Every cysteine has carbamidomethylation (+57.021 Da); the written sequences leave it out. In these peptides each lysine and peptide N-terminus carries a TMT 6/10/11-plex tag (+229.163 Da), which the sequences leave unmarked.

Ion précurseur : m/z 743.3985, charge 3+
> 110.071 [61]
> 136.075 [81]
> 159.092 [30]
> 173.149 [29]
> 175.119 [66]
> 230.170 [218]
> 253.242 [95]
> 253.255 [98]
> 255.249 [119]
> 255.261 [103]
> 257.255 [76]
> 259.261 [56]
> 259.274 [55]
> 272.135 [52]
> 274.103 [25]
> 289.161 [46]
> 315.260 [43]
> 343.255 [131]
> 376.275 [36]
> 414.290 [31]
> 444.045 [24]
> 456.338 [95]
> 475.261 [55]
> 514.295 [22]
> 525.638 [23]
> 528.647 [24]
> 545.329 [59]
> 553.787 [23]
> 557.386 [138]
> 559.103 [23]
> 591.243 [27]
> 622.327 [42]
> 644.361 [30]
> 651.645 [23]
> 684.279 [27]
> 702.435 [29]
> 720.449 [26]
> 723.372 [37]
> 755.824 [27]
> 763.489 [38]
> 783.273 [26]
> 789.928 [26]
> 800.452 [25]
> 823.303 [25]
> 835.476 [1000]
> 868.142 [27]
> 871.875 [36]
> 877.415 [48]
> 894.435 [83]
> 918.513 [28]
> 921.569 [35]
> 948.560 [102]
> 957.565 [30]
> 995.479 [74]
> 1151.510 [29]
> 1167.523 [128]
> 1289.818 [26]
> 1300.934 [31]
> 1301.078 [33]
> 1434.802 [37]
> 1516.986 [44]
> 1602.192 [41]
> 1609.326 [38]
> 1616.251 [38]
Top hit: LITYDIIGDTGNTFSVNR
Chance of being right: 99%
Modified residues: only the fixed ones; Chemical formula: C96[13C]4H159N24[15N]O32; Matched intensity: 59%; Cleavages seen: 14 of 17; Measured neutral mass: 2227.174 Da; Order not fixed by the main ion series: G8-D9, G11-N12, S15-V16
Fragment ions: y1+ 175.119, y2+ 289.161, y4+ 475.261, y5+ 622.327, y6+ 723.372, y8+ 894.435, y9+ 995.479, y11+ 1167.523, b1+ 343.255, b2+ 456.338, b3+ 557.386, b4+ 720.449, b5+ 835.476, b6+ 948.560, y2-NH3+ 272.135, y8-NH3+ 877.415, b4-H2O+ 702.435, a1+ 315.260, int GDT 274.103, imm. Y 136.075, whole tag 230.170

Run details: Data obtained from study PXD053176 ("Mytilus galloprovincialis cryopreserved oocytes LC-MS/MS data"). The specimen is from Mytilus galloprovincialis. Sample details: material: oocytes; multiplexed conditions: seawater control, DMSO 1.5 M, ethylene glycol 1.5 M, each cryoprotectant with flash freezing or monitored slow freezing; fraction: 6. The proteins underwent trypsin digestion. Analysis was carried out on LTQ Orbitrap Elite.